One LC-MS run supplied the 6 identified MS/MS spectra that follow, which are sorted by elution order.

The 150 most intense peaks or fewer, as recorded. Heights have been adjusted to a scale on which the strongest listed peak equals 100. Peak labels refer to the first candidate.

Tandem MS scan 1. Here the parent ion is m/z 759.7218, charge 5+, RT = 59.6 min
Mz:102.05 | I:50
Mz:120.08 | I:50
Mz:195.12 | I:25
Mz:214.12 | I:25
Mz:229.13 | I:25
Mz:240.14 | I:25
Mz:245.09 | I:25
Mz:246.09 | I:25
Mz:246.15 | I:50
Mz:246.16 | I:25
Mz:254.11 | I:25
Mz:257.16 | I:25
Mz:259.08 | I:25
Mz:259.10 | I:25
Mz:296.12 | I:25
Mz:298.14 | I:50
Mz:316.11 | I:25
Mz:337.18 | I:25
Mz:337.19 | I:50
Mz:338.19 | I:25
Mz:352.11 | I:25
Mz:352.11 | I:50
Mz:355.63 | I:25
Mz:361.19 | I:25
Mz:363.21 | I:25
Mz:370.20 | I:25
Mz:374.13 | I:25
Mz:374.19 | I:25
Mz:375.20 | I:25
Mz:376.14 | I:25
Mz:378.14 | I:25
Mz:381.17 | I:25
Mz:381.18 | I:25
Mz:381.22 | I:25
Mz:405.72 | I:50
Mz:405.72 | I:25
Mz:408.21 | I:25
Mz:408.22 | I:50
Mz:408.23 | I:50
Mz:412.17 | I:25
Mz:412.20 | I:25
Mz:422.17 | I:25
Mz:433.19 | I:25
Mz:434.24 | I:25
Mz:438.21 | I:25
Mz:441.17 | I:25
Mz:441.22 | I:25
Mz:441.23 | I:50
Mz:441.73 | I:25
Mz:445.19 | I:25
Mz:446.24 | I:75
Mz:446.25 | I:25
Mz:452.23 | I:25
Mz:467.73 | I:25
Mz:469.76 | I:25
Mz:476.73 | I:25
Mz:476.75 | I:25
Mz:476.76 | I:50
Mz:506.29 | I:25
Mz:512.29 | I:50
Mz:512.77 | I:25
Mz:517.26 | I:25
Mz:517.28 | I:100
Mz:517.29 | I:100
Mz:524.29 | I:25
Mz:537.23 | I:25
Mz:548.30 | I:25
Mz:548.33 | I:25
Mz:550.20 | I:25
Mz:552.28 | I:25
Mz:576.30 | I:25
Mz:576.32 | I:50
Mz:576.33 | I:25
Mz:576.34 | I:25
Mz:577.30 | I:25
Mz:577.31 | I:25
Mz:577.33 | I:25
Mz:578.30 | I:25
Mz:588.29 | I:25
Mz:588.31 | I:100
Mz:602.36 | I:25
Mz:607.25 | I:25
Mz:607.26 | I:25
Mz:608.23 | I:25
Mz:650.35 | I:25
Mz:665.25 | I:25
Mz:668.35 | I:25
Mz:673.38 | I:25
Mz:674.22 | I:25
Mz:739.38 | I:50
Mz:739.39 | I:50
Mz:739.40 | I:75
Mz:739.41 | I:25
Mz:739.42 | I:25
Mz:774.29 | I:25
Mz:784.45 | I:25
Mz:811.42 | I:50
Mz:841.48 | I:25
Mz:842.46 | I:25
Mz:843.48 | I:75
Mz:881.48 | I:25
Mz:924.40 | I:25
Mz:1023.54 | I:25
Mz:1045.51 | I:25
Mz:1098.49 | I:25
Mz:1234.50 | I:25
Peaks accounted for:
ion	m/z
y3	375.20
y4	446.24
y5	517.28
y6	588.31
y12	1234.50
b5	524.29
b7	668.35
b8	739.39
b8++	370.20
b9++	405.72
b10++	441.23
b11++	476.75
b12	1023.54
b14++	576.30
y2-NH3	229.13
b5-H2O	506.29
b7-H2O	650.35
b8-H2O++	361.19
int(AAA)	214.12
int(PAA)	240.14
imm. F	120.08
b10++ isotope	441.73
Proposed peptide: QRPAAGSAAAAAAGEEEEAGEEEDDFGDDDDEAAAEAR with an M+1 precursor (0.90)

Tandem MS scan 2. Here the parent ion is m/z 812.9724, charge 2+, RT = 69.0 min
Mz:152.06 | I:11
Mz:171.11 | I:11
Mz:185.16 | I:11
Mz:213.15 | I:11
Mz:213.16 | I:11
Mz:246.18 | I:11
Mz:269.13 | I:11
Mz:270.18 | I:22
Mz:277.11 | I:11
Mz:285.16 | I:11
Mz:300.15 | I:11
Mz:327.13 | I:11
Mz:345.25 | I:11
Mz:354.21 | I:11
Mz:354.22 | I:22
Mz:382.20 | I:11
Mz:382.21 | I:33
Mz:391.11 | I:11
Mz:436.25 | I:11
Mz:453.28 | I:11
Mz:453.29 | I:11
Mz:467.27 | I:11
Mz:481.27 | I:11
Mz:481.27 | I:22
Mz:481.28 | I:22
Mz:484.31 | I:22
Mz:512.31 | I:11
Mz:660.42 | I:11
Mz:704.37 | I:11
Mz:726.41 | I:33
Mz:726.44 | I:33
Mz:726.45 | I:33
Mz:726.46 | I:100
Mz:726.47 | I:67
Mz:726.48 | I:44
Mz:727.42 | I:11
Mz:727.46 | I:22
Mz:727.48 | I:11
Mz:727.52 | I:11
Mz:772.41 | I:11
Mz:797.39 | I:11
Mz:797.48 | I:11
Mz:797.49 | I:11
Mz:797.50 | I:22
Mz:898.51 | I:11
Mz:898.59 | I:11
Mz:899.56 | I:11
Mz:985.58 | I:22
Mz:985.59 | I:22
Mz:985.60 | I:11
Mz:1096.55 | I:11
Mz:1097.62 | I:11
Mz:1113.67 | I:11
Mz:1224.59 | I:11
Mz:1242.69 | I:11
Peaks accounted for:
ion	m/z
y2	246.18
y3	345.25
y8	726.45
y9	797.49
y11	985.58
y13	1242.69
b2	171.11
b3	270.18
b5	512.31
a5	484.31
Proposed peptide: GLVLEQSTAPGGGLVVK (0.99)

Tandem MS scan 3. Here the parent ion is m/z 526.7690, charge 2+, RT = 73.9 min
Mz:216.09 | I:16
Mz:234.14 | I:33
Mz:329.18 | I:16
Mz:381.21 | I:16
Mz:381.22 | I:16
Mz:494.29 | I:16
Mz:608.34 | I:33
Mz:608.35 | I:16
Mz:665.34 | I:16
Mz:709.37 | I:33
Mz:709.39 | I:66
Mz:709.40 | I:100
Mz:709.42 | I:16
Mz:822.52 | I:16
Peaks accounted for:
ion	m/z
y2	234.14
y3	381.21
y4	494.29
y5	608.34
y6	709.39
Proposed peptide: DDLTNLFSK (0.99)

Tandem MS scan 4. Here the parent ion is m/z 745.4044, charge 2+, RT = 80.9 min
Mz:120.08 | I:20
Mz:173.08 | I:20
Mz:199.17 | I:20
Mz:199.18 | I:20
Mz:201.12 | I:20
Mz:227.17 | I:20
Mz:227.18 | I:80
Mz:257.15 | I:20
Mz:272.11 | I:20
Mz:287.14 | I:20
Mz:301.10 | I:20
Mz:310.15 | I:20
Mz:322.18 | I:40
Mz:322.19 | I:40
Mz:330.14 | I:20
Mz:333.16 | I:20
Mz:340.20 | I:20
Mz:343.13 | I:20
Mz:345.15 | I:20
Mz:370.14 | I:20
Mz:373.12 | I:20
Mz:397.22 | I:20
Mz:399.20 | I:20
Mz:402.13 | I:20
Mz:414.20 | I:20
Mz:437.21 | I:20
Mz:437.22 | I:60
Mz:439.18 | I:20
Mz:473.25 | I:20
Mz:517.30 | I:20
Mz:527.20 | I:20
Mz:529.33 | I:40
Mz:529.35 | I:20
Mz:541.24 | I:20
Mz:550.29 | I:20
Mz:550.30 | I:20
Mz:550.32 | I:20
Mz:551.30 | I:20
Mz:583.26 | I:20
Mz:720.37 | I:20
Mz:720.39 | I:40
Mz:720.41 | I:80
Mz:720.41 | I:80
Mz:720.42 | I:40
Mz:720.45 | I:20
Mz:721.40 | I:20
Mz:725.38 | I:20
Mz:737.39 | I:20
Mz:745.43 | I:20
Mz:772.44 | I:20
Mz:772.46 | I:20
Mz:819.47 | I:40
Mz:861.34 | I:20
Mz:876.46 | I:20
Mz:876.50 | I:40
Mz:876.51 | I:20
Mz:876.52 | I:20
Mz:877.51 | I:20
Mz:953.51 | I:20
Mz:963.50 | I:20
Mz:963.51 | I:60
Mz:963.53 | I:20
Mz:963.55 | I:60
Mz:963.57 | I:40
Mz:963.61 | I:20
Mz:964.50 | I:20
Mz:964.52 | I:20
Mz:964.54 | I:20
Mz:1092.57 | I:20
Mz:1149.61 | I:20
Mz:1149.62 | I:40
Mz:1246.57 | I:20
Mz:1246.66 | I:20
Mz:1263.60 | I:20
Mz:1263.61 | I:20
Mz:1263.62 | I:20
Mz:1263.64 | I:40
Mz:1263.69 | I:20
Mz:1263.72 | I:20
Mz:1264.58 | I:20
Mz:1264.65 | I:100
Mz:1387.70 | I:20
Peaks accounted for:
ion	m/z
y2	322.19
y3	437.22
y4	550.30
y6	720.41
y7	819.47
y8	876.50
y9	963.53
y10	1092.57
y11	1149.61
y12	1263.64
b2	227.18
y9-H2O++	473.25
a2	199.18
imm. F	120.08
Proposed peptide: LLNGESGVGLIDRF (0.99)

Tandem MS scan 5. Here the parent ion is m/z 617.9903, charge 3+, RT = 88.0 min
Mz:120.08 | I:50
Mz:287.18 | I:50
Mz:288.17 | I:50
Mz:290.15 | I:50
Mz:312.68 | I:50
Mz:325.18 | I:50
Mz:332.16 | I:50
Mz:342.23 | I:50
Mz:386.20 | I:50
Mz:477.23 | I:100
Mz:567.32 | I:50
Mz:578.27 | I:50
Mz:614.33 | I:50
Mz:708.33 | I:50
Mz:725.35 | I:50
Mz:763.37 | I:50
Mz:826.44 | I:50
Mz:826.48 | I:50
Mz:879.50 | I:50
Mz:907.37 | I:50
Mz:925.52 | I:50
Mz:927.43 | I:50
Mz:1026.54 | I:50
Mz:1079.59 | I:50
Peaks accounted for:
ion	m/z
y4	477.23
y5	578.27
y6	725.35
y8	927.43
b5	386.20
b11	826.44
b12	925.52
b13	1026.54
y6-NH3	708.33
Proposed peptide: GSGLAGAAVAAVTTFTSENK (0.90)

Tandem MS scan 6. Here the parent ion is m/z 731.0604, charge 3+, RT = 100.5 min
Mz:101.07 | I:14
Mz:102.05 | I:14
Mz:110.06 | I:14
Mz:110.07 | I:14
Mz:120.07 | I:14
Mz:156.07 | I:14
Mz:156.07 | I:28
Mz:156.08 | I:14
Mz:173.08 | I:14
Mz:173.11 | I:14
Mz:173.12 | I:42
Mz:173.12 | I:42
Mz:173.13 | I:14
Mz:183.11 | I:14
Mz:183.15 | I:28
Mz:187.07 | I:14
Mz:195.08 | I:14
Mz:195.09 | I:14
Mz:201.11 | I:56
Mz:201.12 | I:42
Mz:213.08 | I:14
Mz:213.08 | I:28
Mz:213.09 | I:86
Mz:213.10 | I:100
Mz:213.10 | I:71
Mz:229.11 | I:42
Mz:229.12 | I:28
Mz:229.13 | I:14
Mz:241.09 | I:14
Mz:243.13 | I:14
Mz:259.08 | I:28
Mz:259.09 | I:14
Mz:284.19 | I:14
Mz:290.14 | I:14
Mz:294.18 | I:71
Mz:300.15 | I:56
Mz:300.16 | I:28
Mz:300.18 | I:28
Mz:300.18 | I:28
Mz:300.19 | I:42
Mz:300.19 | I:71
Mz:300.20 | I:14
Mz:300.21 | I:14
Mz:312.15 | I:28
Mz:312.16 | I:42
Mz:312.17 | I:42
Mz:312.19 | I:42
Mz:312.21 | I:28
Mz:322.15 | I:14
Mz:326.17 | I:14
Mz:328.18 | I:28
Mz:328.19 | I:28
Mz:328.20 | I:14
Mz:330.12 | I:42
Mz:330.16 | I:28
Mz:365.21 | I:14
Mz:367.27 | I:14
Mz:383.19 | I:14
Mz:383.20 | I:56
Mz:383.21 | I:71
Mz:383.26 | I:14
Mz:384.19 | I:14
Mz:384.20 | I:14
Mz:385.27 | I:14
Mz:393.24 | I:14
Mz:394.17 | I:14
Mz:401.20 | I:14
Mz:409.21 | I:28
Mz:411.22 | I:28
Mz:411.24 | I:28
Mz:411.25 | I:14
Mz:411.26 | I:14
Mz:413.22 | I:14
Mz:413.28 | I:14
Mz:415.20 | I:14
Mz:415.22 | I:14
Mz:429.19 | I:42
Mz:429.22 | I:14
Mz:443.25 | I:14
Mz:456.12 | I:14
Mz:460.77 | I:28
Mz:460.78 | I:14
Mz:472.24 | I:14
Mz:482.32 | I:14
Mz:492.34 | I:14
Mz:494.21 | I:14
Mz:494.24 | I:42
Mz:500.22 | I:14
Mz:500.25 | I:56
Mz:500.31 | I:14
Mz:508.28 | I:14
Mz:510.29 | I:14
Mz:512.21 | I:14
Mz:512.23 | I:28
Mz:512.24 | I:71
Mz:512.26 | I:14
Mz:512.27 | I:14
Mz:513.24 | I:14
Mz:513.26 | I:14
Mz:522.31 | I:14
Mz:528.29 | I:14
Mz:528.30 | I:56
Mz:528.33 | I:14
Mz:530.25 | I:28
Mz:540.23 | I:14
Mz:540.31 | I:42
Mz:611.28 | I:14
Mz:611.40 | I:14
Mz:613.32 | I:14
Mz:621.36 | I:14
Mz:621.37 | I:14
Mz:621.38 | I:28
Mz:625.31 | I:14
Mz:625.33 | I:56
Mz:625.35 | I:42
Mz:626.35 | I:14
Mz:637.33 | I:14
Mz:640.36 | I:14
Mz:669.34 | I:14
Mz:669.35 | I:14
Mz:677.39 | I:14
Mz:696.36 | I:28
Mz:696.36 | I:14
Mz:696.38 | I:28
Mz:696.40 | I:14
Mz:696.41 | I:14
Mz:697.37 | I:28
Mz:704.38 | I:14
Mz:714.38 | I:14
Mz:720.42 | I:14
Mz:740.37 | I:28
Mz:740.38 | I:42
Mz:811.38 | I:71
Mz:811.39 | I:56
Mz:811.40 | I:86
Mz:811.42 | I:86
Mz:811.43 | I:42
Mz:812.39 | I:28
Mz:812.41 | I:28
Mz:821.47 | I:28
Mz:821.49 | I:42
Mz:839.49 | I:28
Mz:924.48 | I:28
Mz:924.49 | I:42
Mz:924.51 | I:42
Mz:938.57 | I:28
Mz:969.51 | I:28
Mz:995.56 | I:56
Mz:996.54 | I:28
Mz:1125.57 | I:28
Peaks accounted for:
ion	m/z
y2	213.10
y3	312.17
y4	383.21
y5	512.24
y6	625.33
y7	696.36
y8	811.39
y9	924.48
y20+++	697.37
b2	201.12
b3	300.19
b4	413.28
b5	528.30
b6	625.35
b8	839.49
b9	938.57
y2-H2O	195.09
y5-H2O	494.24
b2-H2O	183.11
b5-H2O	510.29
b7-H2O	720.42
b8-H2O	821.47
a5	500.31
int(AID)	300.16
int(LDP)	326.17
int(VLD)	328.19
int(PITV)	411.26
int(ITVE)	443.25
int(PITVE)	540.31
int(PITVEE)	669.34
Proposed peptide: TVVLDPITVEEAIDALEAVGH (0.99)

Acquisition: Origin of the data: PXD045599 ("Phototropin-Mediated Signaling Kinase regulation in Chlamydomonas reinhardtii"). The sample was obtained from Chlamydomonas reinhardtii. Peptides were produced with trypsin as the protease. Recorded on TripleTOF 5600.